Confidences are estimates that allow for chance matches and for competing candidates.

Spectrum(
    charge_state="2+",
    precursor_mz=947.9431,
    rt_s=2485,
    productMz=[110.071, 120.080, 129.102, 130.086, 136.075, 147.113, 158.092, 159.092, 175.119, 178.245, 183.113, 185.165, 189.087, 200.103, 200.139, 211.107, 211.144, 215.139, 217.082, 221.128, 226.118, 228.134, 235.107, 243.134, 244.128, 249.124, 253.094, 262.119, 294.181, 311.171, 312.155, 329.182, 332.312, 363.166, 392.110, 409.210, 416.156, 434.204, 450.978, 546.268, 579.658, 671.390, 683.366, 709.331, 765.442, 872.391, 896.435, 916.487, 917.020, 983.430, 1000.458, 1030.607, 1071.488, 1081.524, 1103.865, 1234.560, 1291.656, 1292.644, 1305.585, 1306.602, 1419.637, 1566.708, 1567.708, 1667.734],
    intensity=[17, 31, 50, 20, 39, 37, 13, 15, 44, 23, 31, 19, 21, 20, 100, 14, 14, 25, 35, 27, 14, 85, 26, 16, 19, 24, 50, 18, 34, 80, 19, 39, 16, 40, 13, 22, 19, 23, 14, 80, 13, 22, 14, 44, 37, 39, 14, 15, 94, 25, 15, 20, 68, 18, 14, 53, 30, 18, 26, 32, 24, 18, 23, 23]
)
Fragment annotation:
147.113,y1
294.181,y2
409.210,y3
546.268,y4
709.331,y5
872.391,y6
1000.458,y7
1071.488,y8
1234.560,y9
1305.585,y10
1419.637,y11
1566.708,y12
1667.734,y13
228.134,b2
329.182,b3
129.102,y1-H2O
130.086,y1-NH3
983.430,y7-NH3
211.107,b2-NH3
311.171,b3-H2O
312.155,b3-NH3
200.139,a2
200.103,internal AQ
215.139,internal LT
221.128,internal TF-CO
235.107,internal AY
249.124,internal TF
253.094,internal HD
262.119,internal FN
363.166,internal TFN
416.156,internal YHD
434.204,internal TFNA
110.071,H immonium
120.080,F immonium
136.075,Y immonium
1567.708,y12 13C
Plausible peptides:
#1 NLTFNAYAQYYHDFK	almost certain, 99%
Modifications: none
Calculated monoisotopic mass: 1893.8686 Da
Bond coverage: 13 of 14
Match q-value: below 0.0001
Precursor neutral mass: 1893.872 Da

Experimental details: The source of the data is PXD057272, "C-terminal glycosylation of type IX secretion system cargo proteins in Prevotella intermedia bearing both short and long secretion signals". Species of origin: Prevotella intermedia ATCC 25611 = DSM 20706. Sample conditions: strain: ATCC 25611; medium: brain-heart infusion and tryptic soy broth with hemin, vitamin K and cysteine; time: 24 h growth. Digestion was done with trypsin. Instrument used: Orbitrap Fusion Lumos.